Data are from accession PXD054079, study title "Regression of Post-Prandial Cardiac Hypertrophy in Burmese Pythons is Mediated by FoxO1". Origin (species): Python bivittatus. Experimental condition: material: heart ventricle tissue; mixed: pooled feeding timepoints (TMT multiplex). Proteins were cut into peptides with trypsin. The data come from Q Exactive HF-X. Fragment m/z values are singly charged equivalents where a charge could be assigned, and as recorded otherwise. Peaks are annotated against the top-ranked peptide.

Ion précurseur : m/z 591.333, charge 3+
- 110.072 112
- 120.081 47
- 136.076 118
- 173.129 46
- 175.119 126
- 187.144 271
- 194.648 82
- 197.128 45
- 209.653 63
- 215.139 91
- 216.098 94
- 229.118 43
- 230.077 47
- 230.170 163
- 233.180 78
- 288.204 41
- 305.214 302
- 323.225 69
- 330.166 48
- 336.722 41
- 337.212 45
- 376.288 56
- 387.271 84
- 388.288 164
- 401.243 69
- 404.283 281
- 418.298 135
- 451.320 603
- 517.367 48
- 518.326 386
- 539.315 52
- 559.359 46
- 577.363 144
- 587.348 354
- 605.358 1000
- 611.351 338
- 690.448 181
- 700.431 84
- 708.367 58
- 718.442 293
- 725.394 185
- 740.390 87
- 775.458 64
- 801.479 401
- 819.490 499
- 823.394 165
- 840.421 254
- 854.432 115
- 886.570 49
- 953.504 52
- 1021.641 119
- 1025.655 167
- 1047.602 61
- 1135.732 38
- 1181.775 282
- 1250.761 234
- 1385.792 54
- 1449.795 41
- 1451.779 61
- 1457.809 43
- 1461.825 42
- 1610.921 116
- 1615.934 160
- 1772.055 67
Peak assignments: 605.358 = b3; 451.320 = y1; 819.490 = b5; 801.479 = b5-18; 518.326 = b2; 587.348 = b3-18; 611.351 = y2; 305.214 = intact tag; 718.442 = b4; 404.283 = b1; 187.144 = int. IT-28; 840.421 = y4; 725.394 = y3; 690.448 = a4; 823.394 = y4-17; 577.363 = a3; 215.139 = int. IT; 700.431 = b4-18; 1047.602 = b7; 708.367 = y3-17; 376.288 = a1; 953.504 = y5; 330.166 = int. TID; 230.077 = int. DN; 197.128 = int. IT-18; 229.118 = int. ID
Best match: [TMTpro]-VNSITIDNC[Carbamidomethyl]K[TMTpro]
Assignment confidence: 99%
Other possibilities: nothing close
Chemical formula: C63[13C]14H132N16[15N]4O24S
Share of listed intensity explained: 64%
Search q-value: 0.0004
Source protein: Adenylyl cyclase-associated protein (CAP2, A0A9F5MYB6)
Position in protein: 398-407
Precursor neutral mass: 1770.977 Da
Residues whose order the peaks leave open: none